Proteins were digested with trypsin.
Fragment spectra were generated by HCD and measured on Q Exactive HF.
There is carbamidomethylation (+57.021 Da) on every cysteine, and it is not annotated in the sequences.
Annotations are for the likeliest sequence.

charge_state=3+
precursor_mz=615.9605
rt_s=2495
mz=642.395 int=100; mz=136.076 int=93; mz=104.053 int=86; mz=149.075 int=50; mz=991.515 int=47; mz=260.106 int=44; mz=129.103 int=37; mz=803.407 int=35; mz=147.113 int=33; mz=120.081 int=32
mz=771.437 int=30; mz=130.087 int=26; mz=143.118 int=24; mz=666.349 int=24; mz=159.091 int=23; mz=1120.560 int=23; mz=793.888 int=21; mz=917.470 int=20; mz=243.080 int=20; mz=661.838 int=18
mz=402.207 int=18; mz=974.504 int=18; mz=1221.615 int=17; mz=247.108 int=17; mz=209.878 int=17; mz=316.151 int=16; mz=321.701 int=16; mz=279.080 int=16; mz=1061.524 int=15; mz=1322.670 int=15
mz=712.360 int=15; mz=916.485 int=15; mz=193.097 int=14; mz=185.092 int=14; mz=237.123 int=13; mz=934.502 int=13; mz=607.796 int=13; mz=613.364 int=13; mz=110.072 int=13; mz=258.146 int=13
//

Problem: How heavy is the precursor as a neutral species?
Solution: The m/z less the proton mass (1.00728), all multiplied by 3, is 1844.860 Da.

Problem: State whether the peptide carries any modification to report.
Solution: No modification to report.

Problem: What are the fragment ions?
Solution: y1 +K at 147.113; y5 at 642.395; y5++ at 321.701; y6 +E at 771.437; y7 +Y at 934.502; y8 +G at 991.515; y9 +E at 1120.560; y10 +T at 1221.615; y11 +T at 1322.670; y11++ at 661.838; y12++ +T at 712.360; y13++ +Y at 793.888; b2 +MQ at 260.106; y1-H2O at 129.103; y1-NH3 at 130.087; y2-H2O at 258.146; y7-H2O at 916.485; y7-NH3 at 917.470; y8-NH3 at 974.504; b2-NH3 at 243.080; imm(M) at 104.053; imm(Y) at 136.076

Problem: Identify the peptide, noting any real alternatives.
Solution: MQYTTTEGYEPLREK
Confidence: 99%

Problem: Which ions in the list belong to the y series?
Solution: y1, y5, y6, y7, y8, y9, y10, y11, y12 and y13.

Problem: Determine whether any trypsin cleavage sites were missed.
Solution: Cleavage did not occur after R13; the total is 1.

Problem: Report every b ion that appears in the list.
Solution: b2.

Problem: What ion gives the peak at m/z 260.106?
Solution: The peak at m/z 260.106 comes from b2, that is, the first 2 residues (MQ), charge 1+.